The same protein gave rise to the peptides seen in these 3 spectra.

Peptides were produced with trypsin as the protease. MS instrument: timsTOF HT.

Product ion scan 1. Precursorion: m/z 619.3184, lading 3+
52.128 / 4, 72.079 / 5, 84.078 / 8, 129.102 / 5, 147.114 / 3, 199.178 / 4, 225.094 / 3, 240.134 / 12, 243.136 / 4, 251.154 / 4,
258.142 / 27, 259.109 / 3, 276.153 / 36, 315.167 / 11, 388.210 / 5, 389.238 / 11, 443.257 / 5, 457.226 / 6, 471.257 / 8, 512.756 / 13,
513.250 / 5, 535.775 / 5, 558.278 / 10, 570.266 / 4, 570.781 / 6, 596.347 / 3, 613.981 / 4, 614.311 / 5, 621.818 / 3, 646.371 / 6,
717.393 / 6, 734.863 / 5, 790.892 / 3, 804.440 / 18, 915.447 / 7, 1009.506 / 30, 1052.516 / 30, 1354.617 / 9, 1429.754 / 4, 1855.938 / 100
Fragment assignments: 72.079: immonium V, 129.102: y1-H2O, 147.114: y1, 258.142: y2-H2O, 276.153: y2, 315.167: b3, 389.238: y3, 443.257: b4, 471.257: y9(2+), 535.775: y10(2+), 558.278: b5, 570.266: b10(2+), 646.371: y6, 790.892: b15(2+), 804.440: y8, 915.447: b8, 1052.516: b9, 1354.617: b13, 1855.938: p
Proposed sequence: KGEKDVEEHSASGILEK - secure

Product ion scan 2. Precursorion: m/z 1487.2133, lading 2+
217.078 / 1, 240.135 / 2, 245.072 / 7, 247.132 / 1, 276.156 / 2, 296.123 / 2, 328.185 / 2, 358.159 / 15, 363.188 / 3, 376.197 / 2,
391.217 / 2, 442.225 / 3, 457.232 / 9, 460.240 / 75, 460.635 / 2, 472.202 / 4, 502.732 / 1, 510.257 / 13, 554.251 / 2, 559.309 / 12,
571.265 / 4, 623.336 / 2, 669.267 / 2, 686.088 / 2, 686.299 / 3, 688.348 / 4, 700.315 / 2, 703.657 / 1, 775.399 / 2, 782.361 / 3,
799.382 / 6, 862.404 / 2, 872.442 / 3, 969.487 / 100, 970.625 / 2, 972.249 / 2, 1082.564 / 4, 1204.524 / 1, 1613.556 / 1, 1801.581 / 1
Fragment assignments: 217.078: a2, 245.072: b2, 276.156: y2, 328.185: internal LVD, 358.159: b3, 363.188: y3, 442.225: y4-H2O, 457.232: b4, 460.240: y4, 472.202: internal DNLE, 510.257: internal PPSEV, 554.251: b5-H2O, 559.309: y5, 669.267: b6-NH3, 686.299: b6, 688.348: y6, 782.361: b7-NH3, 799.382: b7, 872.442: y8, 969.487: y9, 1082.564: y10, 1204.524: b10
Proposed sequence: DELVDNLEEFLDC(cam)SLVLPPSEVPSEK - secure

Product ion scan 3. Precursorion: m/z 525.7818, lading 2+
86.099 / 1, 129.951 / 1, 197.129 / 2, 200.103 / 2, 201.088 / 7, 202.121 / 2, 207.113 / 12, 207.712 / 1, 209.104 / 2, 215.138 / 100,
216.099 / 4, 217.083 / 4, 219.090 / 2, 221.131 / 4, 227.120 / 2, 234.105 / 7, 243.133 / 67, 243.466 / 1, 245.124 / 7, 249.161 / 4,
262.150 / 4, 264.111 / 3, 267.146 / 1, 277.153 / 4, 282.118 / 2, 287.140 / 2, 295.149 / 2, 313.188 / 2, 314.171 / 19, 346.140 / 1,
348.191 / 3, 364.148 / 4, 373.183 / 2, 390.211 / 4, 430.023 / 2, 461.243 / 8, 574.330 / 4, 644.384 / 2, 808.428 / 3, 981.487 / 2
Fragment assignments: 86.099: immonium L/I, 200.103: internal AQ, 201.088: internal EA, 215.138: a2, 216.099: internal QS, 243.133: b2, 245.124: y2-NH3, 249.161: internal YL-CO, 262.150: y2, 277.153: internal YL, 313.188: internal LAQ, 314.171: b3, 346.140: internal EAY-H2O, 348.191: internal AYL, 364.148: internal EAY, 373.183: y3-NH3, 390.211: y3, 461.243: y4, 574.330: y5, 808.428: y7
Proposed sequence: IEAYLAQSR - secure

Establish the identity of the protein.
Anion exchange protein (SLC4A1, A0ABI7ZBZ1, Felis catus).

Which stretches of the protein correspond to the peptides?
KGEKDVEEHSASGILEK (240-256), IEAYLAQSR (340-348), DELVDNLEEFLDCSLVLPPSEVPSEK (349-374).

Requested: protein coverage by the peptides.
Sequence coverage: 52/960 residues, 5%.